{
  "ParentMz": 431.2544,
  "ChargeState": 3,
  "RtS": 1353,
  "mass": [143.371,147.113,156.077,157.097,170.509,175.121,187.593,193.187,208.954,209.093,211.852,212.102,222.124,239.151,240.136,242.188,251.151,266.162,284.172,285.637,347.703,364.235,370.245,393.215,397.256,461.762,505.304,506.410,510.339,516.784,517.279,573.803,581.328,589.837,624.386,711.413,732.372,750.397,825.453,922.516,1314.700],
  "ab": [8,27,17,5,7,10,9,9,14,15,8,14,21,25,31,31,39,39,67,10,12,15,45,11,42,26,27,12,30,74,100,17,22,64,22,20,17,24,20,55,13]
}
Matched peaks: 147.113 [y1 +K], 284.172 [y2 +H], 397.256 [y3 +L], 510.339 [y4 +L], 624.386 [y5 +N], 711.413 [y6 +S], 825.453 [y7 +N], 922.516 [y8 +P], 461.762 [y8 2+], 589.837 [y10 2+ +KQ], 242.188 [b2 +LK], 370.245 [b3 +Q], 266.162 [y2-H2O], 347.703 [y6-NH3 2+], 516.784 [y9-H2O 2+], 517.279 [y9-NH3 2+], 581.328 [y10-NH3 2+], 212.102 [PN internal], 251.151 [LH internal], 364.235 [LLH internal]
Assignment: LKQPNSNLLHK (99%)
Modifications: none; Elemental formula: C57H98N18O16; Theoretical neutral mass: 1290.7408 Da; Precursor neutral mass: 1290.741 Da; Stretches of unproven order: none

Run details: The biological source of the sample is Arabidopsis thaliana. The study asks how the disordered TPLATE complex subunits AtEH1 and AtEH2 drive biomolecular condensation during clathrin-mediated endocytosis in plants. Proximity labelling with AtEH1 fused to TurboID in Arabidopsis cell suspension cultures identified proximal proteins, compared against a large set of TurboID experiments with unrelated baits. Conditions of this sample: strain: PSB-D; material: cell suspension culture. Peptides were produced with trypsin as the protease. The instrument used was Q Exactive.